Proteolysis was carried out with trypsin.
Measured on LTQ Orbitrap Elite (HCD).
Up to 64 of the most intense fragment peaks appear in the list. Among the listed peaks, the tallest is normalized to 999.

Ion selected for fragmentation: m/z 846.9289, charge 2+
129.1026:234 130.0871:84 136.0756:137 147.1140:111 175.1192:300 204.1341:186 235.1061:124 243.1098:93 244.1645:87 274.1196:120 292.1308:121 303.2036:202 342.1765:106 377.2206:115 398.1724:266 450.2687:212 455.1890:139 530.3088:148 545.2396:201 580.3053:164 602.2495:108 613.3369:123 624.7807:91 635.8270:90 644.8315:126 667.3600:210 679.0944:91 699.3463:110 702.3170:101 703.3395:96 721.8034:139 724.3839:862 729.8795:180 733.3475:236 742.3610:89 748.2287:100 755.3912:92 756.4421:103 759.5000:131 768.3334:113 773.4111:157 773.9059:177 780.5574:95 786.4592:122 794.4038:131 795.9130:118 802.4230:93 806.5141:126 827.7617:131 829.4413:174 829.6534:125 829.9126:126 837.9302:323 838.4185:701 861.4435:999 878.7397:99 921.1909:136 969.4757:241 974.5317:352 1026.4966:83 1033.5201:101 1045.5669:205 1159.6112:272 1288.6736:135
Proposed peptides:
1) FSGLENALHGHNQLR - 99%
Modifications: none; Molecular formula: C73H113N25O22; Calculated mass: 1691.8492 Da; Precursor mass error: -3.5 ppm; Backbone bonds with an ion: 13 of 14; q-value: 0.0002
Fragment matches:
y7	861.4435
y6	724.3839
precursor-NH3 2+	838.4185
y8	974.5317
precursor-H2O 2+	837.9302
y1	175.1192
y10	1159.6112
b9	969.4757
y5	667.3600
y9	1045.5669
y13 2+	729.8795
y14 2+ isotope	773.9059
y10 2+	580.3053
y14 2+	773.4111
y4	530.3088
y11	1288.6736
y11 2+	644.8315
b2	235.1061
b3	292.1308
b3-H2O	274.1196
b7-NH3	702.3170
b13 2+	703.3395
int NQ	243.1098
y11-H2O 2+	635.8270
b10	1026.4966